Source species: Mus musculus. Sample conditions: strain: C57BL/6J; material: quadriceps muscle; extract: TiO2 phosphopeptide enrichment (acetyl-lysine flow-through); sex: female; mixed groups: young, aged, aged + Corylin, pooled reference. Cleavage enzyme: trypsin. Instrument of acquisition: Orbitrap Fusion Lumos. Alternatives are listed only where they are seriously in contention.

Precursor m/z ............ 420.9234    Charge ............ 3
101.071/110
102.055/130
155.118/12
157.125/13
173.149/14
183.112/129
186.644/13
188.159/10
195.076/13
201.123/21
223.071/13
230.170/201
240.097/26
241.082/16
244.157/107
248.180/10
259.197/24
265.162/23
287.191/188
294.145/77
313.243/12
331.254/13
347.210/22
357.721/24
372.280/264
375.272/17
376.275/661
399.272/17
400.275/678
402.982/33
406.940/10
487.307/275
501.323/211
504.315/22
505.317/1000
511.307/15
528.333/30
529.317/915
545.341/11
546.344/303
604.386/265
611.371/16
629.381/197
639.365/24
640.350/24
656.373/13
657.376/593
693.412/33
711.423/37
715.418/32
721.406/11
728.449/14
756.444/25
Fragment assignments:
376.275,y1
505.317,y2
604.386,y3
287.191,b1
400.275,b2
529.317,b3
657.376,b4
756.444,b5
487.307,y2-H2O
244.157,y2-H2O^2
715.418,y4-NH3
357.721,y4-H2O^2
511.307,b3-H2O
639.365,b4-H2O
640.350,b4-NH3
259.197,a1
372.280,a2
501.323,a3
629.381,a4
728.449,a5
101.071,Q immonium
102.055,E immonium
230.170,intact tag
Assignment: (tmt)-GLEQVEK(tmt), 0.98
Precursor error: -0.6 ppm | Intensity explained: 86% | Cleavages seen: 6 of 6 | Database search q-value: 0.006 | Protein match: Alpha-actinin-3 (Actn3, O88990) | Neutral mass: 1259.748 Da | Residues whose order the peaks leave open: none